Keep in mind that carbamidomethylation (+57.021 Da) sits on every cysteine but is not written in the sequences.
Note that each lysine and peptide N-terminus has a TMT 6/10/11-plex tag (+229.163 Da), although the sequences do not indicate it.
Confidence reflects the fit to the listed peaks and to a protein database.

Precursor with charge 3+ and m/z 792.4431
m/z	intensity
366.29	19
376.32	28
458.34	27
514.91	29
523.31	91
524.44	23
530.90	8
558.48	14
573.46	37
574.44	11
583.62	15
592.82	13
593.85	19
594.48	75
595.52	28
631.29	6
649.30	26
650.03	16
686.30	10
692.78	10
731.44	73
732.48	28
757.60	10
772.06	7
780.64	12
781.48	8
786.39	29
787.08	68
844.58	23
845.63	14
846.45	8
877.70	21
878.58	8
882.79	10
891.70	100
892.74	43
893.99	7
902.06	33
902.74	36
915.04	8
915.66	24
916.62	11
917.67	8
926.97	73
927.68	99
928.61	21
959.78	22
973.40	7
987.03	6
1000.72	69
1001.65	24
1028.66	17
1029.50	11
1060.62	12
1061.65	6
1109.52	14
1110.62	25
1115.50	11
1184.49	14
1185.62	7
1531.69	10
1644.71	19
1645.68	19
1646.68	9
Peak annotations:
y1 +K: 376.32
y2 +F: 523.31
y3 +A: 594.48
y4 +H: 731.44
y4++: 366.29
y6 +EL: 973.40
y7 +S: 1060.62
y9++ +SL: 631.29
y15++: 902.06
y16++ +D: 959.78
b2 +ID: 458.34
b3 +D: 573.46
b4 +L: 686.30
b7 +TGA: 915.66
b8 +L: 1028.66
b9 +S: 1115.50
b9++: 558.48
b15++: 891.70
b16++ +A: 926.97
b17++ +F: 1000.72
b10-H2O++: 592.82
b15-H2O++: 882.79
b13-H2O++ or y12-H2O++: 757.60
y5 or b6: 844.58
b13 or y12: 1531.69
y2 isotope: 524.44
b3 isotope: 574.44
y3 isotope: 595.52
y4 isotope: 732.48
b7 isotope: 916.62
b8 isotope: 1029.50
y7 isotope: 1061.65
Call: IDDLTGALSSLSELHAFK
Conf.: 99%
Mods: only the fixed ones
Theoretical neutral mass: 2374.3150 Da
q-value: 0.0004
Species: Sparus aurata
Precursor neutral mass: 2374.307 Da
Stretches of unproven order: I1-D2, T5-A7, S10-L11, E13-L14

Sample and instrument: Sample: Sparus aurata. For digestion, trypsin was used. The technique used to fragment the peptides was CID. Expect fragment mass errors of up to 0.5 m/z.